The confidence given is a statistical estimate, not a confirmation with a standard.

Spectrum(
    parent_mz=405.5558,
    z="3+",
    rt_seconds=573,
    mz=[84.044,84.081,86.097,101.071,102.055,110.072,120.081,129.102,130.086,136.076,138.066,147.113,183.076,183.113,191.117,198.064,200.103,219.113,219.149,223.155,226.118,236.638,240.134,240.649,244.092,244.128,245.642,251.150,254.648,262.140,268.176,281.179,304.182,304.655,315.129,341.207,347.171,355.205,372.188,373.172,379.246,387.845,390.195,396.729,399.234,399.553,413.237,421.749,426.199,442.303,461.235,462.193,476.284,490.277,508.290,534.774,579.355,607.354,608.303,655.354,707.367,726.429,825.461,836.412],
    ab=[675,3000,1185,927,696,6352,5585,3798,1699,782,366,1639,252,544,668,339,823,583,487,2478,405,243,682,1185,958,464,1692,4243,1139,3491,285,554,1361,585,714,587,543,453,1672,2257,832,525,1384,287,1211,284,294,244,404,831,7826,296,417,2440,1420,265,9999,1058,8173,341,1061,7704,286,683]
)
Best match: HLKEVFAQDK
Match confidence: confident, 99%
Molecular formula: C55H87N15O16
Theoretical neutral mass: 1213.6455 Da
Precursor mass error: +0.0 ppm
Explained intensity: 72%
Bond coverage: 8 of 9
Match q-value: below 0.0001
From protein: ATP-dependent 6-phosphofructokinase (SMACR_01314, A0A8S8ZWE2)
Taxon: Sordaria macrospora
Neutral mass: 1213.646 Da
Order not shown by the fragments: H1-L2
Assignments: 147.113 = y1, 262.140 = y2, 390.195 = y3, 461.235 = y4, 608.303 = y5, 304.655 = y5(2+), 707.367 = y6, 836.412 = y7, 251.150 = b2, 379.246 = b3, 508.290 = b4, 254.648 = b4(2+), 607.354 = b5, 304.182 = b5(2+), 825.461 = b7, 413.237 = b7(2+), 534.774 = b9(2+), 129.102 = y1-H2O, 130.086 = y1-NH3, 244.128 = y2-H2O, 372.188 = y3-H2O, 373.172 = y3-NH3, 490.277 = b4-H2O, 245.642 = b4-H2O(2+), 223.155 = a2, 399.553 = precursor-H2O(3+), 191.117 = internal FA-CO, 200.103 = internal AQ, 219.113 = internal FA, 244.092 = internal QD, 315.129 = internal AQD, 347.171 = internal FAQ, 84.044 = E-H2O immonium, 84.081 = K-NH3 immonium, 86.097 = L/I immonium, 101.071 = Q immonium, 102.055 = E immonium, 110.072 = H immonium, 120.081 = F immonium

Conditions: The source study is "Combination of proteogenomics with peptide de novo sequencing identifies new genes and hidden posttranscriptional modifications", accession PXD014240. The sample under study is from Sordaria macrospora. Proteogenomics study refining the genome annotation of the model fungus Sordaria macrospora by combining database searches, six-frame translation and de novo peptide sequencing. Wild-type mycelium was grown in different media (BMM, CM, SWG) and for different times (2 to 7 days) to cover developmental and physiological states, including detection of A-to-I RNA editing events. Recorded for this sample: strain: R19027 (wild type); genotype: wild type; genome: PRJNA391581; material: mycelium; time: 7 days; medium: BMM liquid medium; method: trypsin digestion, pH 8. For digestion, trypsin was used.